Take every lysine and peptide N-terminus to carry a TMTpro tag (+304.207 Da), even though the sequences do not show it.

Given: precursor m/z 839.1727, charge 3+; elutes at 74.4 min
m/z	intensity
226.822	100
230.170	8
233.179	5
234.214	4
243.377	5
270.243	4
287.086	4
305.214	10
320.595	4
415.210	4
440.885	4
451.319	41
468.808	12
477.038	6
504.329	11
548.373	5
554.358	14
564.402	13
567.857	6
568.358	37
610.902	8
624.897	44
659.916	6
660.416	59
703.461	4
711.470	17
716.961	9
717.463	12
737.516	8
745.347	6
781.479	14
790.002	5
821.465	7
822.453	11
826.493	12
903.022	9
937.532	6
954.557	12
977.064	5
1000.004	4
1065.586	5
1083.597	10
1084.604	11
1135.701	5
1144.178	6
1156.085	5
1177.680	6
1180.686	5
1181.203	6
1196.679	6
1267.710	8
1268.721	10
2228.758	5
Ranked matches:
1. KAQAQIALEQDFIK, 0.99
Mods: only the fixed ones
Molecular formula: C96[13C]21H194N22[15N]6O31
Monoisotopic mass: 2514.4991 Da
Mass error: -1.1 ppm
Matched intensity: 59%
Bonds covered: 12 of 13
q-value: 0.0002
Source protein: Metallopeptidase (Bd3547, Q6MHJ4)
Residues: 218-231
Explained peaks:
b7++	660.416
b6++	624.897
y1	451.319
b5++	568.358
y3	711.470
b9++	781.479
y2	564.402
y5	954.557
y4	826.493
b8++ isotope	717.463
b3++	468.808
y6 isotope	1084.604
b4++	504.329
y8 isotope	1268.721
cleaved tag	305.214
y6	1083.597
b11++	903.022
b8++	716.961
y8	1267.710
b1	737.516
y7	1196.679
y5-NH3	937.532
y6-H2O	1065.586
b5	1135.701

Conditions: Source species: Bdellovibrio bacteriovorus HD100. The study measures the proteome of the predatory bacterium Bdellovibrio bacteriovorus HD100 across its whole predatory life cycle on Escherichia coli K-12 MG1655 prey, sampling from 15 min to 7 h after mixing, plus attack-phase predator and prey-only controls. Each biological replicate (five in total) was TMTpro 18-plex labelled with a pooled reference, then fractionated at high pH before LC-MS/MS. Conditions of this sample: strain: HD100 and K-12 MG1655; material: cell pellet; genotype: wild type; medium: Ca/HEPES buffer. Cleavage enzyme: trypsin. Source instrument: Orbitrap Fusion Lumos.